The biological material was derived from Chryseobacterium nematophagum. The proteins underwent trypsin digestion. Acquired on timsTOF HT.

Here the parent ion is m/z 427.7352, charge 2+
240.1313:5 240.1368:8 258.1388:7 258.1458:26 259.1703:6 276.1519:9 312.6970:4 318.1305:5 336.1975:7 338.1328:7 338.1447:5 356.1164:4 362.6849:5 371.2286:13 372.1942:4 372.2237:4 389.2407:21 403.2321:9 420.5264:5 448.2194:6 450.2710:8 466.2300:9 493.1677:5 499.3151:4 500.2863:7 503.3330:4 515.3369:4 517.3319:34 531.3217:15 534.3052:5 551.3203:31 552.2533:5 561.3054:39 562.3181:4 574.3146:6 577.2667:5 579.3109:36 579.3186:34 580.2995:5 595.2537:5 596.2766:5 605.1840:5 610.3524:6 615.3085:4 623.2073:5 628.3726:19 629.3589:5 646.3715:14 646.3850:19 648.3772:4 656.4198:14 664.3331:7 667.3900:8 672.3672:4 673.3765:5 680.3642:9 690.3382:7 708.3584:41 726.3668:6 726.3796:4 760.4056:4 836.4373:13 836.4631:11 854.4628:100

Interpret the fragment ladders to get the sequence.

Precursor (2+) at m/z 427.7352: neutral mass 853.456 Da.

From the C-terminus, the y series, with water plus one proton (19.018) as its origin:
y2 276.1519: +257.1341 = maybe A + W, or E + K, or R + T; order not shown
y3 389.2407: +113.0888 = L/I
y4 517.3319: +128.0912 = K
y5 646.3715: +129.0396 = E
Remainder from the last y ion to MH+: 208.09 = maybe A + H; order not shown

From a start of one proton (1.007), the b ions read from the N-terminal end:
b(n) 338.1328: +337.1255 = an unread stretch
b(n) 466.2300: +128.0972 = K
b(n) 579.3109: +113.0809 = L/I
b(n) 708.3584: +129.0475 = E
Delta mass, final b ion to full peptide (MH+ minus water): 128.09 = K

The steps fix {208.09}EKLEK, where a mass stands for residues that they leave open. L stands for leucine or isoleucine, which have the same mass.

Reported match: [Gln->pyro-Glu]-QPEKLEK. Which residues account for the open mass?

- [Gln->pyro-Glu]-QP: calculated 208.085, observed 208.09
The peptide's calculated mass is 853.455 Da.

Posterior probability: 0.99
Matched peaks: 258.1458 [y2-H2O] | 259.1703 [y4++] | 276.1519 [y2] | 338.1328 [b3] | 371.2286 [y3-H2O] | 372.2237 [y6++] | 389.2407 [y3] | 448.2194 [b4-H2O] | 466.2300 [b4] | 499.3151 [y4-H2O] | 517.3319 [y4] | 551.3203 [a5] | 561.3054 [b5-H2O] | 579.3109 [b5] | 628.3726 [y5-H2O] | 629.3589 [y5-NH3] | 646.3715 [y5] | 690.3382 [b6-H2O] | 708.3584 [b6] | 854.4628 [precursor]